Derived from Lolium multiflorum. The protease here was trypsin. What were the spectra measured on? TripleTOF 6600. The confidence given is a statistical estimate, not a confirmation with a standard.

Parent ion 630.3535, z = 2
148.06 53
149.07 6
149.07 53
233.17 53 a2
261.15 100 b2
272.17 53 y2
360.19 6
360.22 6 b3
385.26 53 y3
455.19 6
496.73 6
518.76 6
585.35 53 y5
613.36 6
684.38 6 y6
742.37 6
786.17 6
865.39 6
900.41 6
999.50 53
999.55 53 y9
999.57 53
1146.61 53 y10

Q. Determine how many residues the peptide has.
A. 11 residues long.

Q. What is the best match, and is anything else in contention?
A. IFVDTVAEIPR [0.99]

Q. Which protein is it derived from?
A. Uncharacterized protein (QYE76_011090, A0AAD8TYH7), residues 119 to 129 (not unique: other genes encoding it, 2).